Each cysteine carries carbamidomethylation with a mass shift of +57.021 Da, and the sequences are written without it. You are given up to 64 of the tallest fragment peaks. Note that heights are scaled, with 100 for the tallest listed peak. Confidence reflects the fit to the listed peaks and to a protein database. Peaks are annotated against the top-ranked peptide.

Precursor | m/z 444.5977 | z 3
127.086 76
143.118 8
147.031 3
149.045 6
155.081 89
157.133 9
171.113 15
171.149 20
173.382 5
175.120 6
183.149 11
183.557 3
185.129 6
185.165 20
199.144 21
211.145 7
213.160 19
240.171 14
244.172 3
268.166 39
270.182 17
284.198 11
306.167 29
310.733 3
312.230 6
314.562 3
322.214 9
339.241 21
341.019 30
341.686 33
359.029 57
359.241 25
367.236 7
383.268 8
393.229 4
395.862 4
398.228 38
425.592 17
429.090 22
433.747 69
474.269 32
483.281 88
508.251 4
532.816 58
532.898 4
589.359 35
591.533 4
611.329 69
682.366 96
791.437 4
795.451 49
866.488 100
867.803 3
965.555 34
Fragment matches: 127.09: a2 | 143.12: int(VA-CO) | 155.08: b2 | 157.13: int(AL-CO) | 171.11: int(VA) | 171.15: int(VV-CO) | 175.12: y1 | 183.15: int(PL-CO) | 185.13: int(AL) | 185.17: int(LV-CO) | 199.14: int(VV) | 211.15: int(PL) | 213.16: int(LV) | 240.17: a3 | 268.17: b3 | 270.18: int(VVA) | 284.20: int(VAL) | 306.17: y5^2 | 312.23: int(LVV) | 339.24: a4 | 341.69: y6^2 | 359.24: y3 | 367.24: b4 | 383.27: int(LVVA) | 393.23: int(ALAH) | 398.23: y7^2 | 425.59: y12^3 | 433.75: y8^2 | 474.27: y4 | 483.28: y9^2 | 532.82: y10^2 | 589.36: y11^2 | 611.33: y5 | 682.37: y6 | 795.45: y7 | 866.49: y8 | 965.56: y9
Leading candidate: GPLVVALAHDLAR
How sure: 0.99
Modifications: none | Mass error: -0.6 ppm | Explained intensity: 88% | Backbone bonds with an ion: 11 of 12 | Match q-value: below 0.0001 | Protein: Endo-beta-1,6-galactanase-like domain-containing protein (FEAC_11980, A0A0D8FXS2) | Residues: 241-253

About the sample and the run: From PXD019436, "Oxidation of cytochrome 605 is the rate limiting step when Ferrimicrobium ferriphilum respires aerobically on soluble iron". The origin of the sample is Ferrimicrobium acidiphilum DSM 19497. Recorded for this sample: strain: DSM 19497; material: cells. The protease used was trypsin. Recorded with HCD fragmentation (instrument: Orbitrap Fusion).